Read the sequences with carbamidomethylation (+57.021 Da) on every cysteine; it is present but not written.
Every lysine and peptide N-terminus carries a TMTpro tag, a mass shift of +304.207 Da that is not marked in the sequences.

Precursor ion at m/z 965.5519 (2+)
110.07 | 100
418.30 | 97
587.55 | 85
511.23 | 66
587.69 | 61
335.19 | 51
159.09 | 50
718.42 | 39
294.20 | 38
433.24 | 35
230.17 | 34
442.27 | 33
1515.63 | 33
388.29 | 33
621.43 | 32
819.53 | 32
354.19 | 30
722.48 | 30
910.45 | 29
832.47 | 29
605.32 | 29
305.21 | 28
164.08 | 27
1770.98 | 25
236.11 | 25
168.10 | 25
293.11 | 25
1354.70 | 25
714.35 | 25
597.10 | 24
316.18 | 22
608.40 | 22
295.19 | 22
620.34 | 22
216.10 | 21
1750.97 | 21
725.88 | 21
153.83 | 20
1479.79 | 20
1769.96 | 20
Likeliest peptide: LHYYETPTGIK
Confidence: 99%
Modifications: only the fixed ones
Chemical formula: C78[13C]14H142N16[15N]4O24
Calculated monoisotopic mass: 1929.0857 Da
Precursor error: +1.8 ppm
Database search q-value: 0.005
Taxon: Homo sapiens
Assigned peaks: [(110.07, "immonium H"), (305.21, "tag ion"), (418.30, "b(1)+"), (621.43, "y(3)+"), (718.42, "b(3)+"), (722.48, "y(4)+"), (819.53, "y(5)+"), (1479.79, "b(10)+")]

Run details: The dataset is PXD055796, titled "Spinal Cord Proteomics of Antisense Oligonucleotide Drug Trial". Sample origin: Homo sapiens. The sample: run type: fraction series; material: spinal cord tissue; extract: high-pH reversed-phase peptide fraction; fraction: 05. Proteolytic enzyme: trypsin. The measurements used Orbitrap Astral as the mass spectrometer and HCD for fragmentation.